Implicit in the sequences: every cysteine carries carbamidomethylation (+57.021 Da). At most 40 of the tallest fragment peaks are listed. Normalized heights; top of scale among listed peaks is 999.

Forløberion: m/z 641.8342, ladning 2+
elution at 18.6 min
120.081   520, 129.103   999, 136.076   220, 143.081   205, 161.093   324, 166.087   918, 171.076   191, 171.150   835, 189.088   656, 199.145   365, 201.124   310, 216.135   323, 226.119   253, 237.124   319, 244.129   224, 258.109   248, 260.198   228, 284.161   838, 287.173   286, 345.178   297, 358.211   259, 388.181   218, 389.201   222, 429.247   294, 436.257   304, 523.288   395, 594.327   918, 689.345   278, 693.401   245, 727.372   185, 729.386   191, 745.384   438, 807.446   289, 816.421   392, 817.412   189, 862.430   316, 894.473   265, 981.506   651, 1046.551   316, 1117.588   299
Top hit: STISSNVASKAAF - firm
Molecular formula: C55H91N15O20
Theoretical neutral mass: 1281.6565 Da
Precursor mass error: -2.1 ppm
Intensity explained: 63%
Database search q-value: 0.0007
Taxon: Homo sapiens
Observed mass: 1281.654 Da
Specificity: one end was not made by the enzyme
Annotated peaks: 166.087: y1; 594.327: y6; 284.161: b3-H2O; 189.088: b2; 981.506: y10; 120.081: F immonium; 523.288: y5; 161.093: a2; 216.135: int. SK; 237.124: y2; 1046.551: b11; 201.124: int. IS; 436.257: y4; 1117.588: b12; 807.446: y8; 287.173: int. ASK; 689.345: b7; 894.473: y9; 358.211: int. ASKA; 693.401: y7; 389.201: b4; 388.181: int. SSNV; 143.081: int. AA; 171.076: b2-H2O

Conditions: In terms of species, the sample is from Homo sapiens. Hypotonic sperm lysis, reduction/alkylation, HCl acid extraction and TCA precipitation of protamines; SDS-PAGE protamine 1/2 bands digested with trypsin, chymotrypsin or elastase; nanoLC C18 30 min gradient, Orbitrap Fusion Lumos data-dependent MS/MS. Experimental condition: material: sperm; extract: acid-extracted protamines, gel bands of protamine 1 and 2. Cleavage enzyme: chymotrypsin. For these measurements the instrument was Orbitrap Fusion Lumos.